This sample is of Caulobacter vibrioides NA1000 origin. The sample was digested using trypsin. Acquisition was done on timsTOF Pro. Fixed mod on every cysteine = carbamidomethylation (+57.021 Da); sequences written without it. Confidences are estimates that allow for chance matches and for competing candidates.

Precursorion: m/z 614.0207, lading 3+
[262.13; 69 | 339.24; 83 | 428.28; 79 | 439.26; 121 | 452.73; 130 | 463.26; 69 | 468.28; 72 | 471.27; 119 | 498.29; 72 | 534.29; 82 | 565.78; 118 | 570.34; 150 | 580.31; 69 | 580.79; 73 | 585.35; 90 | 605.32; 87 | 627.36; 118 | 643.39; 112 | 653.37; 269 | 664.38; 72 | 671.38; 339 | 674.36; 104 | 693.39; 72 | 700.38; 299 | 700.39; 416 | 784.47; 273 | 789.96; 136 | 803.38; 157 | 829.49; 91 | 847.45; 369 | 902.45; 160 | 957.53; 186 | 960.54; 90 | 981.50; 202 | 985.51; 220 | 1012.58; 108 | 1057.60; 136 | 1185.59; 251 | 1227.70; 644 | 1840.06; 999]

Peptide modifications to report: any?
Modifications to report: none.

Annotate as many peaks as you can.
[(700.39, "y6"), (957.53, "y8"), (585.35, "y10 2+"), (471.27, "b5"), (570.34, "b6"), (671.38, "b7"), (784.47, "b8"), (1012.58, "b10"), (789.96, "b15 2+"), (627.36, "y11-NH3 2+"), (653.37, "b7-H2O"), (643.39, "a7"), (1840.06, "p"), (339.24, "internal-KPL"), (439.26, "internal-PLLD"), (468.28, "internal-EKPL")]

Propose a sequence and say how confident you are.
  RGVTGVTLVEKPLLDDK, confident